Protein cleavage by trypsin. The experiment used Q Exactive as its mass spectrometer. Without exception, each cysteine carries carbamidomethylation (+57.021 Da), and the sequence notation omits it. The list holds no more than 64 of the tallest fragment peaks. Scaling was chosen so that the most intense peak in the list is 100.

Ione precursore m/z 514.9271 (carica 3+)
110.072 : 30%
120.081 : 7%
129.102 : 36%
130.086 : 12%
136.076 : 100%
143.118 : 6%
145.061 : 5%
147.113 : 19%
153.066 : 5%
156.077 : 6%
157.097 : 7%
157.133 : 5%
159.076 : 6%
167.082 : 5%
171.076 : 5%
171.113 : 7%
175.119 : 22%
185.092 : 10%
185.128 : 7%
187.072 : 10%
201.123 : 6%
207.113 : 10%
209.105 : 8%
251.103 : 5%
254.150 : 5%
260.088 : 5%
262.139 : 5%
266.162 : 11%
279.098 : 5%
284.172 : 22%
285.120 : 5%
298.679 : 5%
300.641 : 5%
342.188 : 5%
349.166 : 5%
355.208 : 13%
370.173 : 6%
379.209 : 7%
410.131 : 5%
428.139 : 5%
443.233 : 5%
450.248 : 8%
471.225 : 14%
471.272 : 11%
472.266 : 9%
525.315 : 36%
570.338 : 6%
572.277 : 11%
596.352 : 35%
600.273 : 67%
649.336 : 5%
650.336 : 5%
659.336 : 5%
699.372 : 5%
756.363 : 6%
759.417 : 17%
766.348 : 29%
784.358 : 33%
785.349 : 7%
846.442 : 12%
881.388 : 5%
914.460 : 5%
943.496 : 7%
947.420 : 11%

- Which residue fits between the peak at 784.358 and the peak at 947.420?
  With a residue mass of 163.063, tyrosine (Y) matches the gap of 163.062.

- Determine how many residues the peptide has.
  14 residues.

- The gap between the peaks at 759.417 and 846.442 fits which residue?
  The match is serine (S): gap 87.025, residue mass 87.032.

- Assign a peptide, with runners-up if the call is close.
  ARNEEPSYAGLAHK
Estimated confidence: 0.99

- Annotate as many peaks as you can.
  110.072 = Imm-H, 129.102 = y1-H2O, 130.086 = y1-NH3, 136.076 = Imm-Y, 143.118 = int. GL-CO, 147.113 = y1, 157.097 = int. PS-CO, 157.133 = int. LA-CO, 167.082 = int. PS-H2O, 171.113 = int. GL, 185.092 = int. PS, 185.128 = int. LA, 209.105 = int. AH, 251.103 = int. SY, 266.162 = y2-H2O, 284.172 = y2, 298.679 = y6++, 300.641 = b5++, 342.188 = b3, 349.166 = b6++, 355.208 = y3, 379.209 = int. GLAH, 525.315 = y5, 572.277 = a5, 596.352 = y6, 600.273 = b5, 756.363 = a7, 759.417 = y7, 766.348 = b7-H2O, 784.358 = b7, 846.442 = y8, 943.496 = y9, 947.420 = b8

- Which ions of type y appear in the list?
  y1, y2, y3, y5, y6, y7, y8 and y9.

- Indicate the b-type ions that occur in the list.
  b3, b5, b6, b7 and b8.